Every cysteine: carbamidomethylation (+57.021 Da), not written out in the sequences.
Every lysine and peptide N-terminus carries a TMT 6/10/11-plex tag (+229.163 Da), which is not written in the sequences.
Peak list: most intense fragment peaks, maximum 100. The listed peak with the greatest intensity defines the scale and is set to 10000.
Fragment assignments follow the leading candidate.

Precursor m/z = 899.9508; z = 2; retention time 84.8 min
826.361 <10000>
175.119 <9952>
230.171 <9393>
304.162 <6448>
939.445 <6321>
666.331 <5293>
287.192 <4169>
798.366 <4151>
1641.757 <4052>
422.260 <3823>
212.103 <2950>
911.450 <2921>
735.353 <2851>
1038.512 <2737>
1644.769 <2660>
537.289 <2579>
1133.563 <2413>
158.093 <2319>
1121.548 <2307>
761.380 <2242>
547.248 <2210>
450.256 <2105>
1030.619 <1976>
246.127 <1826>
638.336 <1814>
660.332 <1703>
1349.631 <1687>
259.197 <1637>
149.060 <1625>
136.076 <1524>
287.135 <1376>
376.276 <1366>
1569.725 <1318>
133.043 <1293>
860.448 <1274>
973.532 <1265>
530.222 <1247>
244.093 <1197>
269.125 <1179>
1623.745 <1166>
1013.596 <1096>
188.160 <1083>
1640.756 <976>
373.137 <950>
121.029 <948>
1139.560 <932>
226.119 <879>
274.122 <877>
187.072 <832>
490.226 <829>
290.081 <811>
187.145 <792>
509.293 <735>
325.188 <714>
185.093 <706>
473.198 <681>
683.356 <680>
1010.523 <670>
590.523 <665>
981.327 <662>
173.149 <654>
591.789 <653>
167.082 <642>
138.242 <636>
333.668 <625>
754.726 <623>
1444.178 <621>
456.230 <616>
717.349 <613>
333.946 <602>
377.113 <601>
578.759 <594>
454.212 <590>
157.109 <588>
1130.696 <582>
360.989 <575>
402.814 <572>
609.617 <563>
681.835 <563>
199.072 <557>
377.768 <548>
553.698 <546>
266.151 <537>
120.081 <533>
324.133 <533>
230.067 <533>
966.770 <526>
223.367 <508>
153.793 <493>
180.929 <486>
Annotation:
- 175.119: y1 +R
- 304.162: y2 +E
- 490.226: y4 +GE
- 547.248: y5 +G
- 660.332: y6 +I
- 761.380: y7 +T
- 860.448: y8 +V
- 973.532: y9 +I
- 1133.563: y10 +C
- 1349.631: y12 +SE
- 287.192: b1 +G
- 450.256: b2 +Y
- 537.289: b3 +S
- 666.331: b4 +E
- 826.361: b5 +C
- 939.445: b6 +I
- 1038.512: b7 +V
- 1139.560: b8 +T
- 157.109: y1-H2O
- 158.093: y1-NH3
- 287.135: y2-NH3
- 473.198: y4-NH3
- 530.222: y5-NH3
- 1121.548: b8-H2O
- 259.197: a1
- 422.260: a2
- 509.293: a3
- 638.336: a4
- 798.366: a5
- 911.450: a6
- 1010.523: a7
- 187.072: GE internal
- 244.093: GGE internal
- 246.127: CI-CO internal
- 274.122: CI internal
- 290.081: EC internal
- 373.137: GGEE internal
- 377.113: SEC internal
- 133.043: Imm-C(cam)
- 136.076: Imm-Y
- 230.171: cleaved tag
Top hit: GYSECIVTIGGEER - near certain, 99%
Modified residues: only the fixed ones | Formula: C73[13C]4H124N19[15N]O27S | Cleavages seen: 12 of 13 | Taxon: Mus musculus | Neutral mass: 1797.887 Da | Residues whose order the peaks leave open: G11-E12

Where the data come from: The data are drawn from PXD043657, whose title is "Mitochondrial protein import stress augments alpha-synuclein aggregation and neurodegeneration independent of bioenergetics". The sample comes from Mus musculus. The peptides result from digestion with trypsin. Source instrument: Orbitrap Fusion Lumos.